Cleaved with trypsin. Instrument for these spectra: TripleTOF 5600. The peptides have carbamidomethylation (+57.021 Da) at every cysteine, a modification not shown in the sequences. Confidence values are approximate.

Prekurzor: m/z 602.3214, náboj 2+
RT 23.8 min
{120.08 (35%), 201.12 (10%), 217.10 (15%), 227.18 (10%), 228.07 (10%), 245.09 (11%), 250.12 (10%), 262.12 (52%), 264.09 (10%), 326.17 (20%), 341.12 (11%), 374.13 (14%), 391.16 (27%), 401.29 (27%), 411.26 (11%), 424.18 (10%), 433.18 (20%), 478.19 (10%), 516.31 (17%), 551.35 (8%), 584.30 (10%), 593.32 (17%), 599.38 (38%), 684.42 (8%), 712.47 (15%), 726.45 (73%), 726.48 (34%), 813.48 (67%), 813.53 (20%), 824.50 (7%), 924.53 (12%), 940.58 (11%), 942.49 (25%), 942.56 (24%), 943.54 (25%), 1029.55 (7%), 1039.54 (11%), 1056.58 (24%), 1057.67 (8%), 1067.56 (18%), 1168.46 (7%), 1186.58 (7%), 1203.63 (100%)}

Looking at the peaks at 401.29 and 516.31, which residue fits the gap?
Measured gap 115.02 versus residue mass 115.03: a match to aspartate (D).

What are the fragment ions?
prec 1203.63
y6 726.45
y7 813.48
b2 262.12
y3 401.29
b3 391.16
y9 1056.58
int(PLD) 326.17
y4 516.31
prec-H2O(2+) 593.32
b3-NH3 374.13
b2-NH3 245.09
y9-NH3 1039.54
b4 478.19

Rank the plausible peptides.
#1 FNESPLDLLR | 0.99

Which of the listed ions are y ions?
y3, y4, y6, y7 and y9.

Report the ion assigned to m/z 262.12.
What appears at m/z 262.12 is b2, namely the first 2 residues (FN), charge 1+.